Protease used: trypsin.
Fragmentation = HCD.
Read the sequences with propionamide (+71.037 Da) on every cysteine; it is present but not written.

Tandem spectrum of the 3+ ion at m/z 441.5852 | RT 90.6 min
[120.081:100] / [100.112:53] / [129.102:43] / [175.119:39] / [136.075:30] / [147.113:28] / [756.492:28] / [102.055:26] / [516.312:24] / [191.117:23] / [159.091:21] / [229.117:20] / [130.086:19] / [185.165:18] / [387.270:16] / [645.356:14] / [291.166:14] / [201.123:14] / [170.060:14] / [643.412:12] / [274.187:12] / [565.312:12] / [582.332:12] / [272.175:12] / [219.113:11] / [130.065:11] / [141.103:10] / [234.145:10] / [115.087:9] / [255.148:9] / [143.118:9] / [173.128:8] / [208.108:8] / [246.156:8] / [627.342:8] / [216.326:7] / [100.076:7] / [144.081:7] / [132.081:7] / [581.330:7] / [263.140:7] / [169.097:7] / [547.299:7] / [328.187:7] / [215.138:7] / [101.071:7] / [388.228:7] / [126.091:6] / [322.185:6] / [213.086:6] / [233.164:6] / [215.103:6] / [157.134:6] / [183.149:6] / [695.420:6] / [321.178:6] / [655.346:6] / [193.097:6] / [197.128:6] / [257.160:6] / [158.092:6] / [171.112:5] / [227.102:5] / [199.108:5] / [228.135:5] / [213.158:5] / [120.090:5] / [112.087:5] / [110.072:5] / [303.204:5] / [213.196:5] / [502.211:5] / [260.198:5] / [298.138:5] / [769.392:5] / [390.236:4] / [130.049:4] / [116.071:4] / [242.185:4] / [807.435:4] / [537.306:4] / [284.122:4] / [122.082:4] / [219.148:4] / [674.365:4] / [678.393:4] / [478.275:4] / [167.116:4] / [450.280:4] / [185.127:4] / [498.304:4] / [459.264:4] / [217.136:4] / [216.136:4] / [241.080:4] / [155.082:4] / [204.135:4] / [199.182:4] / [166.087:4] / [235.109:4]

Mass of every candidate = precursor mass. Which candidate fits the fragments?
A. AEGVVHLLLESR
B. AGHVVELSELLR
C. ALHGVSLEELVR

(C)
Looking at matched b and y ions, we get 1 for A, 1 for B and 11 for C.

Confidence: 99%
Ions assigned:
m/z 175.119: y1+
m/z 274.187: y2+
m/z 387.270: y3+
m/z 516.312: y4+
m/z 645.356: y5+
m/z 185.127: b2+
m/z 322.185: b3+
m/z 478.275: b5+
m/z 565.312: b6+
m/z 678.393: b7+
m/z 807.435: b8+
m/z 158.092: y1-NH3+
m/z 257.160: y2-NH3+
m/z 498.304: y4-H2O+
m/z 627.342: y5-H2O+
m/z 167.116: b2-H2O+
m/z 547.299: b6-H2O+
m/z 157.134: a2+
m/z 450.280: a5+
m/z 102.055: E immonium
m/z 110.072: H immonium
m/z 112.087: R-NH3 immonium